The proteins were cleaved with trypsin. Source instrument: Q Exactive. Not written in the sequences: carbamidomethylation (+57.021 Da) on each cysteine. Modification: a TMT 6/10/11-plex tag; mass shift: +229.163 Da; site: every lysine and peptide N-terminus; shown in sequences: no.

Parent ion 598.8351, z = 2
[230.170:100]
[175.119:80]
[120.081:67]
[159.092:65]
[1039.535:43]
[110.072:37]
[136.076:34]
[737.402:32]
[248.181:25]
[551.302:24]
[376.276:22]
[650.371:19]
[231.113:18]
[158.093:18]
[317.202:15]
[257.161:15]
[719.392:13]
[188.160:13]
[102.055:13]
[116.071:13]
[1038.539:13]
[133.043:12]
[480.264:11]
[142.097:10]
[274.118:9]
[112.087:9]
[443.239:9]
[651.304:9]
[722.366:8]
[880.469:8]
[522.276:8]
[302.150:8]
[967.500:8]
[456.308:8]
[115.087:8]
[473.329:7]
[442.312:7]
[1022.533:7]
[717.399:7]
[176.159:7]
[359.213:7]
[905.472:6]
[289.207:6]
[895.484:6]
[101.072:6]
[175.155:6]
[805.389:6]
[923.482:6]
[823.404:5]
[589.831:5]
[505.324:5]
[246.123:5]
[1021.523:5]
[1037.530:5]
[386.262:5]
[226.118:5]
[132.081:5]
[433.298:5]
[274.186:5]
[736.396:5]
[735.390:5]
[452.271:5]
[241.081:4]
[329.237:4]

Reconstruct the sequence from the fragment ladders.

The precursor, m/z 598.8351 with charge state 2+, has neutral mass 1195.656 Da.

y series, read from the C-terminus, beginning at water plus a proton (19.018):
y1 175.119: +156.101 = R
y2 274.186: +99.067 = V
y? 717.399: +443.213 = a gap of unknown composition
y? 880.469: +163.070 = Y
Final y -> MH+: 316.19 = S with the terminal +229.16

b ladder from the N-terminus, baseline proton = 1.007:
b1 317.202: +316.195 = S with the terminal +229.16
b2 480.264: +163.062 = Y
b3 551.302: +71.038 = A
b4 650.371: +99.069 = V
b5 737.402: +87.031 = S
b6 923.482: +186.080 = W
From the end of the b ladder to the whole peptide (MH+, less water): 255.17 = possibly R + V (order not shown)

Matched to SYAVSWVR, 1195.655 Da calc.

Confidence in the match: confident, 99%
What each peak is:
m/z 112.087: R-NH3 immonium
m/z 136.076: Y immonium
m/z 158.093: y1-NH3
m/z 159.092: W immonium
m/z 175.119: y1
m/z 230.170: intact tag
m/z 246.123: internal-SW-CO
m/z 257.161: y2-NH3
m/z 274.118: internal-SW
m/z 274.186: y2
m/z 289.207: a1
m/z 317.202: b1
m/z 443.239: y3-NH3
m/z 452.271: a2
m/z 480.264: b2
m/z 551.302: b3
m/z 589.831: prec-H2O(2+)
m/z 650.371: b4
m/z 717.399: y6
m/z 719.392: b5-H2O
m/z 737.402: b5
m/z 880.469: y7
m/z 895.484: a6
m/z 905.472: b6-H2O
m/z 923.482: b6